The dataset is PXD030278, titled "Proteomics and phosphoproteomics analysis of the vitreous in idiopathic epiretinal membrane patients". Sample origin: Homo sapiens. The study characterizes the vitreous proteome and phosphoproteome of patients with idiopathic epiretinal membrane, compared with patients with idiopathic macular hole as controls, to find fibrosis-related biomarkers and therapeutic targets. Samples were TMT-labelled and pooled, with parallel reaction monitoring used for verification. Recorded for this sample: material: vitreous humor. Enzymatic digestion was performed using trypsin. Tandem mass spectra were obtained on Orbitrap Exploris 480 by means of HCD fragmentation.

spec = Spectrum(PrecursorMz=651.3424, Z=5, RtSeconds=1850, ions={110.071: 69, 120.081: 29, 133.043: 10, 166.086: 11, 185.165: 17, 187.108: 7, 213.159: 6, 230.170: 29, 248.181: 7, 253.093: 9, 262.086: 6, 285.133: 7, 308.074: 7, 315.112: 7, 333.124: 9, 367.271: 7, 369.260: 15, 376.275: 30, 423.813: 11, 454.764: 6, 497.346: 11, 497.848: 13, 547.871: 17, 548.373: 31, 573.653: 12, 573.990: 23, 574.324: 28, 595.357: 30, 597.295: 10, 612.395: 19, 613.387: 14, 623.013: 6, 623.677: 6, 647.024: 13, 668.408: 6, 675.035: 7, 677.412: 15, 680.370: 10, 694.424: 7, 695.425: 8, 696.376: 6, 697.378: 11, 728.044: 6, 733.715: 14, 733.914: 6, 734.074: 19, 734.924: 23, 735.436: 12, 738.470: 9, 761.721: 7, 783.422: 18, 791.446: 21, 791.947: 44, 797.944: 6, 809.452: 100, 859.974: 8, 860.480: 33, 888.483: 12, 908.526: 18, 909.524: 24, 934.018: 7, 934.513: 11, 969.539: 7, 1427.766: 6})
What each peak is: y1 +K(tmt) 376.275, y2 2+ +K(tmt) 367.271, y3 2+ +L 423.813, y4 2+ +F 497.346, y5 2+ +T 547.871, y6 2+ +E 612.395, y9 2+ +DNE 791.446, y10 2+ +H 859.974, y10 3+ 573.653, b2 +LV 213.159, b3 +R 369.260, b5 +PE 595.357, b6 +V 694.424, b7 +D 809.452, b8 +V 908.526, b8 2+ 454.764, y7-NH3 2+ 668.408, a2 185.165, internal HD 253.093, internal C(cam)T 262.086, internal FH 285.133, internal M(ox)C(cam) 308.074, internal C(cam)TA-H2O 315.112, internal C(cam)TA 333.124, immonium H 110.071, immonium F 120.081, immonium C(cam) 133.043, whole tag 230.170, y4 2+ 13C 497.848, y10 3+ 13C 573.990, y10 3+ 13C2 574.324
Best candidate: LVRPEVDVM(ox)C(cam)TAFHDNEETFLK(tmt)K(tmt)
Posterior probability: 98%
Other candidates: -
Elemental formula: C138[13C]8H232N34[15N]2O43S2 | Precursor mass error: +1.0 ppm | Explained intensity: 58% | Backbone bonds with an ion: 14 of 22 | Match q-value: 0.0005 | From protein: Albumin (ALB, P02768) | Position in protein: 139-161 | Protein's organism: Homo sapiens